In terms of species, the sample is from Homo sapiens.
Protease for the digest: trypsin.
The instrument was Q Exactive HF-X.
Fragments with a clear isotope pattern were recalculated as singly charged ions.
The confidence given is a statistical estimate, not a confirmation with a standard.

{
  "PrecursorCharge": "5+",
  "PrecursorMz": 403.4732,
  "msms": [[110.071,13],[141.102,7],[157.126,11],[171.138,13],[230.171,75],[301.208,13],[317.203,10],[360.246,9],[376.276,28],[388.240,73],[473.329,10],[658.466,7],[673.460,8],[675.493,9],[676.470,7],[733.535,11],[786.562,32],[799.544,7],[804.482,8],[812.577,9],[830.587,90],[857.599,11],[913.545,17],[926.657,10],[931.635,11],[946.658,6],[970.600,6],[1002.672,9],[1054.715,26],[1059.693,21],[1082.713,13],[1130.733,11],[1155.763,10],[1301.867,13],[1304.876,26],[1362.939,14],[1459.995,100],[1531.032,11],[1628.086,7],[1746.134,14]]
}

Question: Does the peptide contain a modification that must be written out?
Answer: Yes: a TMT 6/10/11-plex tag on K2, a TMT 6/10/11-plex tag on K3, a TMT 6/10/11-plex tag on K10 and a TMT 6/10/11-plex tag on K11.

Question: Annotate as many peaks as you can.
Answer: 376.276 (y(1) +K(tmt)), 733.535 (y(2) +K(tmt)), 830.587 (y(3) +P), 931.635 (y(4) +T), 1002.672 (y(5) +A), 1059.693 (y(6) +G), 1130.733 (y(7) +A), 786.562 (b(3) +AK(tmt)K(tmt)), 1082.713 (b(7)), 812.577 (y(3)-H2O), 1054.715 (a(7)), 230.171 (cleaved tag)

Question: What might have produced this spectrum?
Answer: {"AK(tmt)K(tmt)PAGATPK(tmt)K(tmt)": "near certain"}

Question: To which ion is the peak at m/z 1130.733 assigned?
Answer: It is y(7) at m/z 1130.733: the last 7 residues (AGATPKK), charge 1+.